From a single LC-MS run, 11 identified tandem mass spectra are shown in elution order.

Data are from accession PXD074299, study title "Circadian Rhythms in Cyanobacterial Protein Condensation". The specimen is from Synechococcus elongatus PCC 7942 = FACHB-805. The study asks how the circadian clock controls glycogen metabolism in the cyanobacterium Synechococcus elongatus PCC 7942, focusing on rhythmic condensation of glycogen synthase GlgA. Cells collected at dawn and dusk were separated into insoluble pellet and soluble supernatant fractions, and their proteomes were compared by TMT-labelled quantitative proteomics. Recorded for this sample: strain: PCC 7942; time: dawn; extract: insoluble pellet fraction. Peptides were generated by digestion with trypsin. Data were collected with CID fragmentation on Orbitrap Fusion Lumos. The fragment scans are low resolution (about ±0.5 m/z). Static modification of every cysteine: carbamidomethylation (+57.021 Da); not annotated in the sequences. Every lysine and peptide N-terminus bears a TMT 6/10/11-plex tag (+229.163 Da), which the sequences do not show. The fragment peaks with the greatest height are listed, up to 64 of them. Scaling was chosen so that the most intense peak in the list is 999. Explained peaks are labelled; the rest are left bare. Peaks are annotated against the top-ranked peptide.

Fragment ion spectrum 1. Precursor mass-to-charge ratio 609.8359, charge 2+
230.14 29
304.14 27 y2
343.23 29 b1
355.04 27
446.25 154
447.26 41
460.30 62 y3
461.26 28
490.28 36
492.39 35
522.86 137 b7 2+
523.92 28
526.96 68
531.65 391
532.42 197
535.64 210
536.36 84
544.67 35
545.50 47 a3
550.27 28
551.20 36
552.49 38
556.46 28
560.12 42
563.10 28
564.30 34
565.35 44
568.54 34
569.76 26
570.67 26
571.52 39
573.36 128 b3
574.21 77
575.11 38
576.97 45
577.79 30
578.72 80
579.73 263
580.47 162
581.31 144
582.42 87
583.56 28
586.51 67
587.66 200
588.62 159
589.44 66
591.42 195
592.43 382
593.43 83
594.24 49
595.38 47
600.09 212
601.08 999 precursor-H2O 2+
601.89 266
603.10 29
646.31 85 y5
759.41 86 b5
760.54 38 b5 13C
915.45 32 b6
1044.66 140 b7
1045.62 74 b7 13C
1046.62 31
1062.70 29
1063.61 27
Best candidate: ITEGERER
Confidence: 98%
Modifications: only the fixed ones; Calculated mass: 1217.6567 Da; Precursor mass error: +0.4 ppm; Bond coverage: 5 of 7; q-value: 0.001; Residues the ladder does not order: T2-E3, G4-E5

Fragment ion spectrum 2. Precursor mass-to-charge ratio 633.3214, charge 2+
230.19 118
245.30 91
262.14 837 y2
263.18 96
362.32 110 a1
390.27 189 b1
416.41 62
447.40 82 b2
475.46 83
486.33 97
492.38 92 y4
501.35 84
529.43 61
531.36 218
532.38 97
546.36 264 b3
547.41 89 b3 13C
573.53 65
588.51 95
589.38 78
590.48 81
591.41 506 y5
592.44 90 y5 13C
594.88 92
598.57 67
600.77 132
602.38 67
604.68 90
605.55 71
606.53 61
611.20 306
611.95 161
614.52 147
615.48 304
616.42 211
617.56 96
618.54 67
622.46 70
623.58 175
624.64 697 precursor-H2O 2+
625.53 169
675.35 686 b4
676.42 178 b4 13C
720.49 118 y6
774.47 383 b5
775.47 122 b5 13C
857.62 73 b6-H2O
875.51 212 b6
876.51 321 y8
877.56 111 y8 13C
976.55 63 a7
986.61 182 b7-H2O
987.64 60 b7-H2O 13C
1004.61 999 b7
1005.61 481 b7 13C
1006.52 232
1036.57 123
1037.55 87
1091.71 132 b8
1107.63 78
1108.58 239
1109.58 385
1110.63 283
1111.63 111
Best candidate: CGVEVTESR
Confidence: 99%
Modifications: only the fixed ones; Calculated mass: 1264.6284 Da; Precursor mass error: -0.2 ppm; Bond coverage: 8 of 8; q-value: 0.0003; Residues the ladder does not order: none

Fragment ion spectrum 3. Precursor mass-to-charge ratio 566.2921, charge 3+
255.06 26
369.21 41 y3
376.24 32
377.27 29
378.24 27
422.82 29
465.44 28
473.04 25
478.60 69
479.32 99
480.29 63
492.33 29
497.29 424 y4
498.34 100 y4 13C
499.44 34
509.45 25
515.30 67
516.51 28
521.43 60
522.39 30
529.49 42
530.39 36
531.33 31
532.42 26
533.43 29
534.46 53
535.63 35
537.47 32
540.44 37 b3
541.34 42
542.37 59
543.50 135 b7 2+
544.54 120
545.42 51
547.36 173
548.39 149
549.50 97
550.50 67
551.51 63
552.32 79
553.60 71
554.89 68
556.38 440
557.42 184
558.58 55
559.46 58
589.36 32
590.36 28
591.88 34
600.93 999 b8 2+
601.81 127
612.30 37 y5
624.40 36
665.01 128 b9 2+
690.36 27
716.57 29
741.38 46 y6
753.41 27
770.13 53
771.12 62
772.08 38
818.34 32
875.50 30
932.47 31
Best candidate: GRPTWEEDQPPR
Confidence: 90%
Modifications: only the fixed ones; Calculated mass: 1695.8532 Da; Precursor mass error: +0.8 ppm; Bond coverage: 5 of 11; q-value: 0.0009; Residues the ladder does not order: G1-P3, T4-E6, P10-R12

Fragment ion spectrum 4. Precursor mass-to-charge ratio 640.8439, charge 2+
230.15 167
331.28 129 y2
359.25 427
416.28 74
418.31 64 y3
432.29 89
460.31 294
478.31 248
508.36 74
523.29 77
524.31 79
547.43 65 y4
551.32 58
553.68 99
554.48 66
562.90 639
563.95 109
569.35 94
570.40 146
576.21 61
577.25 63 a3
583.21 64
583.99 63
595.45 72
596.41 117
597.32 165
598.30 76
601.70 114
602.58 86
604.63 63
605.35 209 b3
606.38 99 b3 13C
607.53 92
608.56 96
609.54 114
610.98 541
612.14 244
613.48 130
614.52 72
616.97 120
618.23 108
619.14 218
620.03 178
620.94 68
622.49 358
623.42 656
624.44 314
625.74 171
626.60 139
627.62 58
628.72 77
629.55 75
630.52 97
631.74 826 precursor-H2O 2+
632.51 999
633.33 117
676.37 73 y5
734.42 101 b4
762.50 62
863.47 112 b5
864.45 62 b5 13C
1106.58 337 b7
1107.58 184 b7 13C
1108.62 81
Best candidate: VFEEESRR
Confidence: 99%
Modifications: only the fixed ones; Calculated mass: 1279.6724 Da; Precursor mass error: +0.7 ppm; Bond coverage: 5 of 7; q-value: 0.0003; Residues the ladder does not order: V1-E3

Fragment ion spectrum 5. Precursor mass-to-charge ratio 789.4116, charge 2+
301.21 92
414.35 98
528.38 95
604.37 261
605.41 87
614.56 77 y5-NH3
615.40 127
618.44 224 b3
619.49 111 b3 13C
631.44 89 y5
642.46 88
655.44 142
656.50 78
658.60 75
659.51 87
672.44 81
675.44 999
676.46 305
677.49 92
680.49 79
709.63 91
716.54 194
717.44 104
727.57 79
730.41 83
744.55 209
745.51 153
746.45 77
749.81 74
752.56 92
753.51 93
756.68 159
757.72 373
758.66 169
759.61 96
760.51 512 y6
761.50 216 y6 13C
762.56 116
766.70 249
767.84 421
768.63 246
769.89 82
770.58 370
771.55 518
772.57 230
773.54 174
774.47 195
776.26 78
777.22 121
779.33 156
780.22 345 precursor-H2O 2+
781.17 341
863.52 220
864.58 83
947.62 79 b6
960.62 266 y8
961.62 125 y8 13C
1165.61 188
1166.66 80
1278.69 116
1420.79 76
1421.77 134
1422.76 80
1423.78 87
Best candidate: CLDSIEQQTVR
Confidence: 90%
Modifications: only the fixed ones; Calculated mass: 1576.8082 Da; Precursor mass error: +0.3 ppm; Bond coverage: 3 of 10; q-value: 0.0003; Residues the ladder does not order: C1-D3, S4-I5, Q7-R11

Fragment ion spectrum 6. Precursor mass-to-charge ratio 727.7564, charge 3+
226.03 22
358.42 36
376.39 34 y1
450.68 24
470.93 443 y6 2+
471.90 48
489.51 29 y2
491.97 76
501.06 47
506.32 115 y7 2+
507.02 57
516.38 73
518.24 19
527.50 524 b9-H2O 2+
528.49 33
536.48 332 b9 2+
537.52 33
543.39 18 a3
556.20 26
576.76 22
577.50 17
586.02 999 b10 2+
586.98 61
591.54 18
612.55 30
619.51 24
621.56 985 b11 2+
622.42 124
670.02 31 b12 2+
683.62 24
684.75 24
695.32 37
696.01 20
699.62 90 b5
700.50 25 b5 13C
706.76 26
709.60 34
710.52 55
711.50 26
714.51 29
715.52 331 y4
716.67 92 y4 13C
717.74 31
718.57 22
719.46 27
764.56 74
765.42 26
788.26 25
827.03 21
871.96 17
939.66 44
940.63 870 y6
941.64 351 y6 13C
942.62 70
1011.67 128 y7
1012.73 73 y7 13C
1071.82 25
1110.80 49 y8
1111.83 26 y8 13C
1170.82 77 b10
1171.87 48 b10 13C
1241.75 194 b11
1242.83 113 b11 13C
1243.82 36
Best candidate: EVLGAAETAVAPQPELK
Confidence: 99%
Modifications: only the fixed ones; Calculated mass: 2180.2458 Da; Precursor mass error: +0.7 ppm; Bond coverage: 8 of 16; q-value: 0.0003; Residues the ladder does not order: E1-A5, A6-A9, P14-E15

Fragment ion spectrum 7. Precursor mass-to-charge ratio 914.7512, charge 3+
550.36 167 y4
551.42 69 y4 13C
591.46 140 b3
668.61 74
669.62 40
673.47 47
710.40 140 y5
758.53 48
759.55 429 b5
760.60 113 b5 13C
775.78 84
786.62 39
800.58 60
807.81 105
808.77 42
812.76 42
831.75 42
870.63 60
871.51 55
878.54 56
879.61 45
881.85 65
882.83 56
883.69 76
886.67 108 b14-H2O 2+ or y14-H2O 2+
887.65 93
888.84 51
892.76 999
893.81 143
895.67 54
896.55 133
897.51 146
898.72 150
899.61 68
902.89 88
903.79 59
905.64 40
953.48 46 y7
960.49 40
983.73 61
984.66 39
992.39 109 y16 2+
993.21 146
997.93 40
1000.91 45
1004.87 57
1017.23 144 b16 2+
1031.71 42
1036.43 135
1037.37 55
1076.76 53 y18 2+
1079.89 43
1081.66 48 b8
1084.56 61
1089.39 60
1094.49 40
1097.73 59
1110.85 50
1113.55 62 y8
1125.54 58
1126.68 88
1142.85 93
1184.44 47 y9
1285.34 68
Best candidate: TFIPAPPQDTTCACNECPFMR
Confidence: 90%
Modifications: only the fixed ones; Calculated mass: 2741.2273 Da; Precursor mass error: +1.6 ppm; Bond coverage: 8 of 20; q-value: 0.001; Residues the ladder does not order: T1-I3, P4-A5, P6-Q8, D9-C12, N15-E16, P18-R21

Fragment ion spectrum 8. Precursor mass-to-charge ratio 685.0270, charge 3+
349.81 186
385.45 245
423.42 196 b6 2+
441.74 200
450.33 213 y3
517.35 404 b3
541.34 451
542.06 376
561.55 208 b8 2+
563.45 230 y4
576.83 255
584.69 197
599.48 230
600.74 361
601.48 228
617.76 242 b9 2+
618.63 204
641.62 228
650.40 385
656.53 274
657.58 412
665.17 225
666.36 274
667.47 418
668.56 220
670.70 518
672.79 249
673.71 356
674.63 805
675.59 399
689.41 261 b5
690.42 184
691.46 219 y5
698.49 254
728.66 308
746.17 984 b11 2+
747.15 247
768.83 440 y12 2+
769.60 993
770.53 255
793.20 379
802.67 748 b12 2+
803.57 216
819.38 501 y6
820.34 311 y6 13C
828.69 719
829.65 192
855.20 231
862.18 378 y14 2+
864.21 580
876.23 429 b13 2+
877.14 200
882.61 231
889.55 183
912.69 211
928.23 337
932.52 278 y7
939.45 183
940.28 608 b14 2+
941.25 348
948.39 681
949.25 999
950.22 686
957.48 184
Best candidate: TGEGDREFLQQIFQR
Confidence: 99%
Modifications: only the fixed ones; Calculated mass: 2052.0591 Da; Precursor mass error: +0.0 ppm; Bond coverage: 11 of 14; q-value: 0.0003; Residues the ladder does not order: G2-E3, G4-D5, E7-F8

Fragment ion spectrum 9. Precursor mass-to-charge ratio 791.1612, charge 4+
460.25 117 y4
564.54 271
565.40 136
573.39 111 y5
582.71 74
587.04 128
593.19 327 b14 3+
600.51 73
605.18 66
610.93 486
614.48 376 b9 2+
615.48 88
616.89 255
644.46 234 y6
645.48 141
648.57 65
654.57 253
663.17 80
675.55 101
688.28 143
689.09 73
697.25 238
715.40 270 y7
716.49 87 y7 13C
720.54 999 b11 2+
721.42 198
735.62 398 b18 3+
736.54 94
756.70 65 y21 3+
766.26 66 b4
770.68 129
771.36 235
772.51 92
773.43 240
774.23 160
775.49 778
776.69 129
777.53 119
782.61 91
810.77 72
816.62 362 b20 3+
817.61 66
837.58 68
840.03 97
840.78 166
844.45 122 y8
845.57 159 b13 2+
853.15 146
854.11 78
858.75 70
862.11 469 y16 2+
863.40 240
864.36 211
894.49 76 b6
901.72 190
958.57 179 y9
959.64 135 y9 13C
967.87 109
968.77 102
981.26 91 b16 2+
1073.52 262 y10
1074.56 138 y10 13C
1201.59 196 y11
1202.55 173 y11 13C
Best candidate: EFM(ox)LAGPHVPDLHSAIQDNEAALLATR
Confidence: 99%
Modifications: oxidation on M3; Calculated mass: 3160.6178 Da; Precursor mass error: -0.7 ppm; Bond coverage: 14 of 26; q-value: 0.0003; Residues the ladder does not order: E1-L4, A5-G6, P7-V9, P10-D11, L12-H13, A15-I16, L24-R27

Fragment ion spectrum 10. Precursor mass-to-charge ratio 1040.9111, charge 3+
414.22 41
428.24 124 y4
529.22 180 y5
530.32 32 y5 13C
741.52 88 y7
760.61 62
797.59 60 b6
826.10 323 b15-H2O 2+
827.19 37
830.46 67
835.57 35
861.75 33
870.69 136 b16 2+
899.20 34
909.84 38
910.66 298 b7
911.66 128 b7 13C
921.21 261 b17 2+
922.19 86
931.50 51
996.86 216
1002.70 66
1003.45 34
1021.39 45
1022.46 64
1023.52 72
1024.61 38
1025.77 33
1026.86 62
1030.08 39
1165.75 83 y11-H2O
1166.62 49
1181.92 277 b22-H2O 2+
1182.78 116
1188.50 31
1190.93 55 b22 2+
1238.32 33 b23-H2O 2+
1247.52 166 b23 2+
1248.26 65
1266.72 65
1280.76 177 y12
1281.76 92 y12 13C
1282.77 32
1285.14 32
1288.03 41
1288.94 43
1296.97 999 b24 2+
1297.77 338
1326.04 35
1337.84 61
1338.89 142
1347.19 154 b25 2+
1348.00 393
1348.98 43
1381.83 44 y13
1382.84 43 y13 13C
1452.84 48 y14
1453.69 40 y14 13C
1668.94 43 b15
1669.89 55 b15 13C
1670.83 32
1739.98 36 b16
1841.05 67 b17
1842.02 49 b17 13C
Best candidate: GQPATLLPSTGTTTIATPELTVLVTPQSP
Confidence: 90%
Modifications: only the fixed ones; Calculated mass: 3119.7169 Da; Precursor mass error: -1.7 ppm; Bond coverage: 9 of 28; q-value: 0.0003; Residues the ladder does not order: G1-L6, P8-I15, P18-V22, P26-P29

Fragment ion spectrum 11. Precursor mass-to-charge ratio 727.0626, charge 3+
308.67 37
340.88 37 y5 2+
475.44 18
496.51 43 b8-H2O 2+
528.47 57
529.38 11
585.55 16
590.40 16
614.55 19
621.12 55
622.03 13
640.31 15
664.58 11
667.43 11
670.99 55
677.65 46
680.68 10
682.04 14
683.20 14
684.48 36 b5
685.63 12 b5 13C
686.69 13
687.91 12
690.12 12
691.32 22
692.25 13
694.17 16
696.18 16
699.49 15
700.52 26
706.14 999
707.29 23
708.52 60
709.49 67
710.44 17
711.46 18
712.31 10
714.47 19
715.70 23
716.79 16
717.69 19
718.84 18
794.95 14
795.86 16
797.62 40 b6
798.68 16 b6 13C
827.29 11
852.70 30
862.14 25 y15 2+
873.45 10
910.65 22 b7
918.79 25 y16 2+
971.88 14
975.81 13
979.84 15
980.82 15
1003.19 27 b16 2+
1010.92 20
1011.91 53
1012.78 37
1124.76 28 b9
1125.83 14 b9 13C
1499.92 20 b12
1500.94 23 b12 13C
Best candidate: NIAGVIIVDFIDM(ox)DSRR
Confidence: 90%
Modifications: oxidation on M13; Calculated mass: 2178.1670 Da; Precursor mass error: -0.5 ppm; Bond coverage: 8 of 16; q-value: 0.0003; Residues the ladder does not order: A3-V5, V8-D9, F10-D12, M13-R16